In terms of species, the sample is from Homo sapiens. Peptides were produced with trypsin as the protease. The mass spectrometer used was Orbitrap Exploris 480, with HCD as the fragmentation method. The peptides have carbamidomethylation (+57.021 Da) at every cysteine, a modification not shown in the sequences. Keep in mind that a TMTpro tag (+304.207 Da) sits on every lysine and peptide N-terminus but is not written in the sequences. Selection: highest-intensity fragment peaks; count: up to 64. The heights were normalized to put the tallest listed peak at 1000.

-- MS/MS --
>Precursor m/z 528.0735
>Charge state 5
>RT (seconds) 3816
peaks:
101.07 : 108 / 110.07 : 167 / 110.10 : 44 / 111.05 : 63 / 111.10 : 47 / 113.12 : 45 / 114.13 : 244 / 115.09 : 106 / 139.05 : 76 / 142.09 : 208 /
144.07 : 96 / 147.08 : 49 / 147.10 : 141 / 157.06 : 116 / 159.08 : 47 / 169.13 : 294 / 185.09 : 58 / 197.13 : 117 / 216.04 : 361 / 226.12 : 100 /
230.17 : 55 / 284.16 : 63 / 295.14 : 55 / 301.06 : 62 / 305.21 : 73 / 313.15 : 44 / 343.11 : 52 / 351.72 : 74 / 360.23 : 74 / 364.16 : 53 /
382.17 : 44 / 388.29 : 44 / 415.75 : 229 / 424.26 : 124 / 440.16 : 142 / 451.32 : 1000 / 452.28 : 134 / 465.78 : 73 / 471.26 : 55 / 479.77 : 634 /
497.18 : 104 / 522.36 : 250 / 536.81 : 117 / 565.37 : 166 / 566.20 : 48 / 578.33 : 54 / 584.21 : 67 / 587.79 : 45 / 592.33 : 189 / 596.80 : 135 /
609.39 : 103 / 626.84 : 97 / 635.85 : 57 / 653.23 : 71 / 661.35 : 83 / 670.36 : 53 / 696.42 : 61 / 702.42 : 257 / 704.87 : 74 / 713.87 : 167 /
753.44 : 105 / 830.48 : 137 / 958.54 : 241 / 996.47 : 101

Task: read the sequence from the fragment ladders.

The neutral mass of the precursor (m/z 528.0735, 5+) is 2635.331 Da.

y ladder as read from the C-terminus, with water plus a proton (19.018) as the base:
y1 451.32: +432.30 = K(+304.21)
y2 522.36: +71.04 = A
y3 609.39: +87.03 = S
y4 696.42: +87.03 = S
y5 753.44: +57.02 = G
y6 996.47: +243.03 = Y(+79.97)
The gap from the last y ion to the whole peptide (MH+) is 1639.87, which corresponds to an unassigned stretch

b ions, from the N-terminus, starting at a proton (1.007):
b1 452.28: +451.27 = F with the terminal +304.21
b2 565.37: +113.09 = L/I
b3 702.42: +137.05 = H
b4 830.48: +128.06 = Q
b5 958.54: +128.06 = Q

From b 958.54, y 996.47 and the neutral mass: 682.34 = an unassigned stretch

Sequence with mass gaps: FLHQQ[gap 682.34]Y[Phospho]GSSAK. L stands for leucine or isoleucine, which have the same mass.

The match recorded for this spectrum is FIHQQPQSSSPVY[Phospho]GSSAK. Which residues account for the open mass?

682.34: PQSSSPV, 682.329 by calculation
Whole peptide: calculated 2635.329 Da, measured 2635.331.

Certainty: 0.85
Peak identities: y1 (451.32), b5^2 (479.77), immonium Y(ph) (216.04), int(PV-CO) (169.13), b3 (702.42), y2 (522.36), b5 (958.54), b4^2 (415.75), b7^2 (592.33), b10-H2O^2 (713.87), immonium H (110.07), b2 (565.37), int(PVY[Phospho]) (440.16), b4 (830.48), y8^2 (596.80), b1 (452.28), int(PV) (197.13), immonium Q (101.07), y5 (753.44), int(PVY[Phospho]G) (497.18), y3 (609.39), y6 (996.47), int(QP) (226.12), b8-H2O^2 (626.84), b3^2 (351.72), whole tag (305.21), int(PVY[Phospho]GS) (584.21), int(SPV) (284.16), int(Y[Phospho]G) (301.06), y4 (696.42), int(SP) (185.09), b8^2 (635.85), b5-NH3^2 (471.26), int(PQS-H2O) (295.14), b9-H2O^2 (670.36), int(VY[Phospho]) (343.11), int(SA) (159.08), y8-H2O^2 (587.79), int(PQS) (313.15)